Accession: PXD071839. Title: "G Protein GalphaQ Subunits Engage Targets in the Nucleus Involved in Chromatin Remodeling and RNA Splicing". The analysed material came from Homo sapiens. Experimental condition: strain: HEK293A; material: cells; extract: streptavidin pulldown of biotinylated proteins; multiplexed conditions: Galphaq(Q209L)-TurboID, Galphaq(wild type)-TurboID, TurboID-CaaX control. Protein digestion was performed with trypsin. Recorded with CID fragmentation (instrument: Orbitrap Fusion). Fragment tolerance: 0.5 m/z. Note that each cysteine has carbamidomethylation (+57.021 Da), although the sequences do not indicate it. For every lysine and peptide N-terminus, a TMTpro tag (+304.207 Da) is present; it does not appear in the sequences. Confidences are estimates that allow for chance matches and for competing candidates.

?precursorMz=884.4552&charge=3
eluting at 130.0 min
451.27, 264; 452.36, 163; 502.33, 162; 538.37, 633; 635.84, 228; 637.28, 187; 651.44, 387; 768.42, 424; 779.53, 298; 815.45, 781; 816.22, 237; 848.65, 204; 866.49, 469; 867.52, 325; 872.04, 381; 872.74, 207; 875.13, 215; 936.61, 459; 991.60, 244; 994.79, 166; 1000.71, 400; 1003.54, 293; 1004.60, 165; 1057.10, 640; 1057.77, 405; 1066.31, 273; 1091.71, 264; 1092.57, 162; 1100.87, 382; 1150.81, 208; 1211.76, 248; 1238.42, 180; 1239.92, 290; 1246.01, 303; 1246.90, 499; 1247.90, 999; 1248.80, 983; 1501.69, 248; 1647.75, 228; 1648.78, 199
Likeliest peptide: FGQMLGSNMTEFHSQISK with an M+1 precursor
Conf.: more likely than not, 70%
Close rivals: FGQMLGSN[Deamidated]MTEFHSQISK [less likely, 15%]
Observed mass: 2650.344 Da (M+1 peak)
Peak identities (best match): 451.27 y1 | 502.33 y6 2+ | 538.37 y2 | 635.84 b9 2+ | 637.28 b3 | 651.44 y3 | 768.42 b4 | 779.53 y4 | 815.45 b12-H2O 2+ | 866.49 y5 | 867.52 y5 isotope | 936.61 b14 2+ | 991.60 b15-H2O 2+ | 1000.71 b15 2+ | 1003.54 y6 | 1004.60 y6 isotope | 1057.10 b16 2+ | 1091.71 b17-H2O 2+ or y17-NH3 2+ | 1100.87 b17 2+ | 1150.81 y7 | 1647.75 b12 | 1648.78 b12 isotope